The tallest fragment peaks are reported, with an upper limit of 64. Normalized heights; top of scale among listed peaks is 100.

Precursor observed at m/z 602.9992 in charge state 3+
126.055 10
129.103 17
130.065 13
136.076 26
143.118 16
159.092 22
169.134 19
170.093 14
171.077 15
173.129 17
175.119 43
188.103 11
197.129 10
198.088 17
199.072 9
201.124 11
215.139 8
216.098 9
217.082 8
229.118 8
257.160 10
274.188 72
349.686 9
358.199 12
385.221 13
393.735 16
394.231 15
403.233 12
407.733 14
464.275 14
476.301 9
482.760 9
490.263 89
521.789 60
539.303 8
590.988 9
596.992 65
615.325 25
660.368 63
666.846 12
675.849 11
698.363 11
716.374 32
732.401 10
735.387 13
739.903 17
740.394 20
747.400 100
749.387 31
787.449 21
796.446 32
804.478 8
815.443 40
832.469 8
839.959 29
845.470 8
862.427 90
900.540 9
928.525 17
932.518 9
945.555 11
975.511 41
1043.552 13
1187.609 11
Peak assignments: [(173.13, "int(SL-28)"), (175.12, "y1"), (188.10, "a2"), (198.09, "b2-18"), (199.07, "b2-17"), (201.12, "int(SL)"), (216.10, "b2"), (217.08, "int(SE)"), (229.12, "int(LD)"), (257.16, "y2-17"), (274.19, "y2"), (358.20, "b6-18^2+"), (385.22, "y3-18"), (403.23, "y3"), (407.73, "b7-18^2+"), (464.28, "b8-18^2+"), (490.26, "y4"), (521.79, "b9-18^2+"), (596.99, "precursor-18^3+"), (615.33, "b5-17"), (660.37, "y6"), (716.37, "b6-17"), (739.90, "y13^2+"), (747.40, "y7"), (796.45, "y14^2+"), (804.48, "a7"), (815.44, "b7-17"), (832.47, "b7"), (839.96, "y15^2+"), (862.43, "y8"), (928.53, "b8-17"), (945.56, "b8"), (975.51, "y9"), (1043.55, "b9-17"), (1187.61, "b11-17")]
Best match: QSLFRTVLDSGISEVR (near certain)
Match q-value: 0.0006 | Protein's organism: Homo sapiens | Residues whose order the peaks leave open: F4-V7, G11-I12

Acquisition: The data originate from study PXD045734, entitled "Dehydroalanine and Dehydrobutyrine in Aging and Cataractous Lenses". Sample organism: Homo sapiens. Conditions of this sample: material: lens fiber cells; extract: urea-insoluble fraction; lens region: inner nucleus. The enzyme used for digestion was trypsin. Instrument used: Q Exactive. Fragmentation used: HCD.